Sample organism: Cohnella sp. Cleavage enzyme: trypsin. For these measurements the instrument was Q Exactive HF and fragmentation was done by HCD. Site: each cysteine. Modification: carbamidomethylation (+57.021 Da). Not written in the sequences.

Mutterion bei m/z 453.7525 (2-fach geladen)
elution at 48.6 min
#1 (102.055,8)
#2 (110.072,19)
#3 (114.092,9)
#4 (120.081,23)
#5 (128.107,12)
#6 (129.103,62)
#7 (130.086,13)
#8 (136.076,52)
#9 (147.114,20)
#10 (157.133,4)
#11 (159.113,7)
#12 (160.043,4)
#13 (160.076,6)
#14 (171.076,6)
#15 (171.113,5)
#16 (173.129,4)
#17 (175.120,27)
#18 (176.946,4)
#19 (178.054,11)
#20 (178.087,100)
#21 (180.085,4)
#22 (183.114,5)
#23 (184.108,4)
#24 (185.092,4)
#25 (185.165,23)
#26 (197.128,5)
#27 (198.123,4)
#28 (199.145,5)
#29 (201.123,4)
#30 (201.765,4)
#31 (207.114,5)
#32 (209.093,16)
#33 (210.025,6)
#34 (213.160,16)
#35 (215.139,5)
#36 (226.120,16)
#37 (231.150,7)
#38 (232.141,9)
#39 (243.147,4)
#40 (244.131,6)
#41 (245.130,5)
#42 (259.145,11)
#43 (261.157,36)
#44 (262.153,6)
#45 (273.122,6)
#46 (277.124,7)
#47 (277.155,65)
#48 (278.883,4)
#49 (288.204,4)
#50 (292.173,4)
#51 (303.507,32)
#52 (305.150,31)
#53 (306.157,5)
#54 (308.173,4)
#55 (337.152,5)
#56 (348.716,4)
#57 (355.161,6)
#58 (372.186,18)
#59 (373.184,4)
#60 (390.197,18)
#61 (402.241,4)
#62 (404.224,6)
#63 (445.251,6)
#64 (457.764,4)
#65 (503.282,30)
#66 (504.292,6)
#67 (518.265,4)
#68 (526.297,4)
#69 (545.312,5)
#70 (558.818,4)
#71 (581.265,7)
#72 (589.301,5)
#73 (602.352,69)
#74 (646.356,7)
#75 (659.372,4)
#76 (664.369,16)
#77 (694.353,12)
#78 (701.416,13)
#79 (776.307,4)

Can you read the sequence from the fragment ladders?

In neutral form, the 2+ precursor at m/z 453.7525 has a mass of 905.490 Da.

Take water plus a proton (19.018) as the start and read the y series from the C-terminus:
y1 147.114: +128.096 = K
y2 261.157: +114.043 = N
y3 390.197: +129.040 = E
y4 503.282: +113.085 = L/I
y5 602.352: +99.070 = V
y6 701.416: +99.064 = V
Subtracting the last y ion from MH+: 205.08 = Y with the terminal +42.01

b series, reading in from the N-terminus, initial value a proton (1.007):
b ion 305.150: +304.143 = a gap of unknown composition
b ion 404.224: +99.074 = V
b ion 646.356: +242.132 = possibly E + L/I, or K + N (order not shown)
From: last b ion; to: whole peptide (MH+ - H2O); difference: 242.13 = possibly E + L/I, or K + N (order not shown)

The peptide (ac)-YVVIENK is the match, with a theoretical mass of 905.486 Da. The ladders do not distinguish L from I.

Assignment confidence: fairly confident, 90%
What each peak is: 178.087 -> a1; 602.352 -> y5; 277.155 -> a2; 129.103 -> y1-H2O; 136.076 -> immonium Y; 261.157 -> y2; 305.150 -> b2; 503.282 -> y4; 185.165 -> internal VI-CO; 147.114 -> y1; 372.186 -> y3-H2O; 390.197 -> y3; 213.160 -> internal VI; 701.416 -> y6; 130.086 -> y1-NH3; 102.055 -> immonium E; 646.356 -> b5; 404.224 -> b3; 244.131 -> y2-NH3; 199.145 -> internal VV; 243.147 -> y2-H2O